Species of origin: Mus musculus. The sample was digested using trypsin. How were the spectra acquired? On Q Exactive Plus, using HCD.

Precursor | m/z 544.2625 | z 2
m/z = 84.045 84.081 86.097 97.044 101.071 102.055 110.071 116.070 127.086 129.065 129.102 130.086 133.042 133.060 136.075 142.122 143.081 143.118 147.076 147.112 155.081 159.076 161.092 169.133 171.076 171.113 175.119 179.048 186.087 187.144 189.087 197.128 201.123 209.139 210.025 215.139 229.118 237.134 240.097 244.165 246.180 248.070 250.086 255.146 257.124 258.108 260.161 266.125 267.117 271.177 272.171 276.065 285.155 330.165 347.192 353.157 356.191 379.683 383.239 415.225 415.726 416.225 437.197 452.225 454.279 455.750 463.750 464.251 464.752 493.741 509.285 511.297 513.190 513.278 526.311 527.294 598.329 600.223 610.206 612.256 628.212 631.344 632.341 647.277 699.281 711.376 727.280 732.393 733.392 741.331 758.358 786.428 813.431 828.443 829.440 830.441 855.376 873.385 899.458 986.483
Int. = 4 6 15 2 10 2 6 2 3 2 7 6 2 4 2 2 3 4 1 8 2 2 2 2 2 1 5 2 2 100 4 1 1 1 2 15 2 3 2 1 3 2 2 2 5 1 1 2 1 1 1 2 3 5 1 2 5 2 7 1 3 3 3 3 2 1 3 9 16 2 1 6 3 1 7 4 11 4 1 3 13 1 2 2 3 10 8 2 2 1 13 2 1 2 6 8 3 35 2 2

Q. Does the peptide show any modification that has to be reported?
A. Yes. On the peptide: deamidation on N3 and carbamidomethylation on C4.

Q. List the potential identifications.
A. TLN(+0.98)C(+57.02)SGAHVK
Posterior probability: 99%

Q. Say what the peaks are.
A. 84.081 [Imm-K-NH3]; 86.097 [Imm-L/I]; 101.071 [GA-CO internal]; 110.071 [Imm-H]; 129.065 [GA internal]; 129.102 [y1-H2O]; 130.086 [y1-NH3]; 133.042 [Imm-C(cam)]; 147.112 [y1]; 187.144 [a2]; 197.128 [b2-H2O]; 201.123 [LN(+0.98)-CO internal]; 209.139 [HV-CO internal]; 215.139 [b2]; 229.118 [LN(+0.98) internal]; 237.134 [HV internal]; 246.180 [y2]; 248.070 [C(+57.02)S internal]; 266.125 [GAH internal]; 276.065 [N(+0.98)C(+57.02) internal]; 330.165 [b3]; 353.157 [SGAH internal]; 379.683 [y7++]; 383.239 [y3]; 437.197 [y8++]; 454.279 [y4]; 493.741 [y9++]; 511.297 [y5]; 598.329 [y6]; 741.331 [y7-NH3]; 758.358 [y7]; 855.376 [y8-H2O]; 873.385 [y8]